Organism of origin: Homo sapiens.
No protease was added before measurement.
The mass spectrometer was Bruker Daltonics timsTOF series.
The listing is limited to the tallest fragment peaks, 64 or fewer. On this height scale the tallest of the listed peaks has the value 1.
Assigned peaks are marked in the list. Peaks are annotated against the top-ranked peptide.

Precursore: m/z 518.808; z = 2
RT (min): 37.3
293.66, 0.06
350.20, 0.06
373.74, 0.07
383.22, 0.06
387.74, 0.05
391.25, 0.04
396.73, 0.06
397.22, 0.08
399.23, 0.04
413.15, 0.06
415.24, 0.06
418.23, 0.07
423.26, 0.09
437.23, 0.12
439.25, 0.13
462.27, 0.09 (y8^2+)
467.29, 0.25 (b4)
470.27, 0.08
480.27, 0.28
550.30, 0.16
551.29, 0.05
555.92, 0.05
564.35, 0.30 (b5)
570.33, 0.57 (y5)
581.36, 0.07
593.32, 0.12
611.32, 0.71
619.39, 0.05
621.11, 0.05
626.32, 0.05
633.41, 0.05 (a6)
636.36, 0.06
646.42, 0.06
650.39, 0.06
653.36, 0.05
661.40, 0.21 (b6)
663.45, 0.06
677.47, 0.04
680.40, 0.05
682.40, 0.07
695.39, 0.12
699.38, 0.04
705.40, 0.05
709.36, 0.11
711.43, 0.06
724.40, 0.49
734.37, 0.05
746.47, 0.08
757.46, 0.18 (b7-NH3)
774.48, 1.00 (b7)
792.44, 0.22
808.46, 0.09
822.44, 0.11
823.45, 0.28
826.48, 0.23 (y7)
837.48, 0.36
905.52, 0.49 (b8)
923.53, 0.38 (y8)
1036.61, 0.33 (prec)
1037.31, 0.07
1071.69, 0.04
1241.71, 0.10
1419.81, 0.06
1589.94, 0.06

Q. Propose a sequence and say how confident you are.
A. LPKQPPLML [99%]

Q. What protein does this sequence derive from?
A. Ran-binding protein 10 (RANBP10, Q6VN20), residues 582 to 590.

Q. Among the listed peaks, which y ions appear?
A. y5, y7 and y8.